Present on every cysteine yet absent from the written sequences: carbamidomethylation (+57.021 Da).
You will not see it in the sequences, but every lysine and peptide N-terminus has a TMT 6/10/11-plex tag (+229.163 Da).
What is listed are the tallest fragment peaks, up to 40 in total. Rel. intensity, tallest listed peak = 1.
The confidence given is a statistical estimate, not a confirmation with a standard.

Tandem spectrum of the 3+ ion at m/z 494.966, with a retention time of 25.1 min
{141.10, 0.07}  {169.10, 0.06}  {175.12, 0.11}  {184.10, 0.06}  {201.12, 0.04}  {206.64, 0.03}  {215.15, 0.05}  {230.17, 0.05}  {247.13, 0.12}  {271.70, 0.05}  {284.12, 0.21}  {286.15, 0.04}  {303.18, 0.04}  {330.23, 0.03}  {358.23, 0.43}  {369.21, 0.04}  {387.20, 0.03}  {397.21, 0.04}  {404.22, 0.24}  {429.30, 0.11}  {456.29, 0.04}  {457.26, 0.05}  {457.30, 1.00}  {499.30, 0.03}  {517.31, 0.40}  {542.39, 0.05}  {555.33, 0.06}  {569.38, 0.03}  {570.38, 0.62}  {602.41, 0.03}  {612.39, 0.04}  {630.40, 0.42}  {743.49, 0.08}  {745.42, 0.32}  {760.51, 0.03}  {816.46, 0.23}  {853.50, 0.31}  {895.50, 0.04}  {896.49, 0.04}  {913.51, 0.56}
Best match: QVIPADILTQR
Confidence: 99%
Lower-ranked matches: none
Mods: only the fixed ones
Molecular formula: C63[13C]4H116N17[15N]O19
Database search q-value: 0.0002
Source protein: Glycine cleavage system P protein (CTHT_0010930, G0S0R1)
Taxon: Chaetomium thermophilum
Neutral mass: 1481.876 Da
Fragment annotation:
{141.10, 0.07}(internal PA-CO)  {169.10, 0.06}(internal PA)  {175.12, 0.11}(y1)  {184.10, 0.06}(none)  {201.12, 0.04}(none)  {206.64, 0.03}(none)  {215.15, 0.05}(none)  {230.17, 0.05}(intact tag)  {247.13, 0.12}(none)  {271.70, 0.05}(none)  {284.12, 0.21}(internal PAD)  {286.15, 0.04}(y2-NH3)  {303.18, 0.04}(y2)  {330.23, 0.03}(a1)  {358.23, 0.43}(b1)  {369.21, 0.04}(none)  {387.20, 0.03}(y3-NH3)  {397.21, 0.04}(internal IPAD)  {404.22, 0.24}(y3)  {429.30, 0.11}(a2)  {456.29, 0.04}(none)  {457.26, 0.05}(y8++)  {457.30, 1.00}(b2)  {499.30, 0.03}(y4-H2O)  {517.31, 0.40}(y4)  {542.39, 0.05}(a3)  {555.33, 0.06}(none)  {569.38, 0.03}(none)  {570.38, 0.62}(b3)  {602.41, 0.03}(none)  {612.39, 0.04}(none)  {630.40, 0.42}(y5)  {743.49, 0.08}(none)  {745.42, 0.32}(y6)  {760.51, 0.03}(none)  {816.46, 0.23}(y7)  {853.50, 0.31}(b6)  {895.50, 0.04}(y8-H2O)  {896.49, 0.04}(y8-NH3)  {913.51, 0.56}(y8)

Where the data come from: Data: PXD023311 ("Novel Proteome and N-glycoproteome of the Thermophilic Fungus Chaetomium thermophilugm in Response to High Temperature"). Species of origin: Thermochaetoides thermophila. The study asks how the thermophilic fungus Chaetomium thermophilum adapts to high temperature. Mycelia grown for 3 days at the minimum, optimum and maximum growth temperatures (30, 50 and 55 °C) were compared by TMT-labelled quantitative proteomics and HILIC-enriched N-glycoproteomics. Experimental condition: strain: CGMCC 3.17990; material: mycelium; medium: CCM medium; time: 3 days growth; temperature: 30, 50 and 55 °C mixed in one TMT set; fraction: 15. Peptides were produced with trypsin as the protease. The instrument was Q Exactive Plus, and the fragmentation method was HCD.